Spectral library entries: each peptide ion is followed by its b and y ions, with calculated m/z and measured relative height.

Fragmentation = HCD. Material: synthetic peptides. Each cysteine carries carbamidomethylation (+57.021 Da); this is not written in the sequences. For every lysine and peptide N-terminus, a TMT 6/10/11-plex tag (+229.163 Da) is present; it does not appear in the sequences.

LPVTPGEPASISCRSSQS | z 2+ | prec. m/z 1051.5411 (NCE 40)
343.254	100	b1
440.307	14	b2
539.375	19	b3
564.274	4	y5
640.423	15	b4
724.304	5	y6
811.336	5	y7
923.540	5	b7
924.420	3	y8
1011.452	6	y9
1082.490	3	y10
1179.542	28	y11
1308.585	2	y12
1365.606	3	y13
1462.659	12	y14
1759.828	4	y17

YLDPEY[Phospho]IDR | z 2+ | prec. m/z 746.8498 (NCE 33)
175.119	35	y1
290.146	3	y2
393.234	19	b1
403.230	2	y3
506.318	11	b2
621.345	100	b3
646.260	6	y4
718.397	1	b4
847.440	9	b5
872.355	81	y6
987.382	4	y7
1090.470	4	b6
1100.466	6	y8
1203.554	1	b7
1318.581	8	b8

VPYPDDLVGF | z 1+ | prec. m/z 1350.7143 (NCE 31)
329.239	100	b1
426.291	11	b2
589.355	57	b3
762.367	34	y7
801.434	23	b5
916.461	76	b6
925.430	8	y8
1022.483	47	y9
1029.545	35	b7
1128.614	24	b8
1185.635	8	b9

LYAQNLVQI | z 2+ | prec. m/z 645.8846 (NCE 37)
132.102	4	y1
260.160	11	y2
343.254	15	b1
359.229	1	y3
506.318	27	b2
577.355	33	b3
705.413	45	b4
819.456	100	b5
932.540	38	b6
1031.609	8	b7

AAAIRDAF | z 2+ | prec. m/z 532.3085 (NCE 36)
166.086	29	y1
237.123	8	y2
301.207	18	b1
356.737	27	b5++
372.244	24	b2
414.250	95	b6++
443.282	100	b3
449.769	15	b7++
508.251	7	y4
556.366	59	b4
621.336	6	y5
692.373	12	y6
763.410	32	y7
827.494	1	b6

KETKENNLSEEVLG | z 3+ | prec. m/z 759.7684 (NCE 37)
189.123	84	y2
288.192	4	y3
294.218	11	b1++
358.739	16	b2++
409.263	5	b3++
587.428	20	b1
587.892	18	b4++
652.413	27	b5++
709.435	33	b6++
716.471	11	b2
766.456	100	b7++
817.518	4	b3
822.998	47	b8++
866.514	47	b9++
931.035	80	b10++
995.557	91	b11++
1045.091	5	b12++